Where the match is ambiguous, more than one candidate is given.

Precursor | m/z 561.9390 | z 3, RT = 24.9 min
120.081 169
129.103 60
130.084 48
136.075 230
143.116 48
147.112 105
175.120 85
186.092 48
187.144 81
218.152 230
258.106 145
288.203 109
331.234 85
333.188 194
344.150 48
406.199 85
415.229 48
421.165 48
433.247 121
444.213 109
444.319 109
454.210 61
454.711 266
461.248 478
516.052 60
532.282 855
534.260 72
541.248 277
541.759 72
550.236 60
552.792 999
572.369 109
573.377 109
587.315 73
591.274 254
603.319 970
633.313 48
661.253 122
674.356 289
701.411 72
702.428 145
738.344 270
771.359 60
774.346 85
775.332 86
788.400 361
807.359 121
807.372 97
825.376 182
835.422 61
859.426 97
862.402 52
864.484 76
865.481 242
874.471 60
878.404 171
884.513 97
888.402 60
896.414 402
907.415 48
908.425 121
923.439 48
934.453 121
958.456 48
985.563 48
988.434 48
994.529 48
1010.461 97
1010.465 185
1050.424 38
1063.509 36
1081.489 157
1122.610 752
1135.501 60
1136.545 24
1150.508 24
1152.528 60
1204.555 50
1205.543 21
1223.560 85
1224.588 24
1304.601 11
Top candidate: KDEAFFSANAAAQASR, almost certain, 99%
PTMs: none
Monoisotopic mass: 1682.8012 Da
Intensity explained: 47%
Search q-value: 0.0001
Precursor neutral mass: 1682.795 Da
Interpreted peaks: 120.081: immonium F, 175.120: y1, 333.188: y3, 444.213: b4, 461.248: y4, 532.282: y5, 541.248: b10(2+), 591.274: b5, 603.319: y6, 674.356: y7, 738.344: b6, 788.400: y8, 807.372: b7-H2O, 825.376: b7, 859.426: y9, 878.404: b8-H2O, 896.414: b8, 1010.461: b9, 1081.489: b10, 1135.501: b11-NH3, 1152.528: b11, 1205.543: b12-H2O, 1223.560: b12

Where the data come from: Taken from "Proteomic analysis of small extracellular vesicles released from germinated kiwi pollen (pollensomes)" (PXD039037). Origin (species): Actinidia chinensis. Sample details: material: extracellular vesicles from pollen; treatment: germinated pollen; medium: germination medium (10% sucrose, boric acid, calcium nitrate). The enzyme used for digestion was trypsin. The data come from TripleTOF 6600.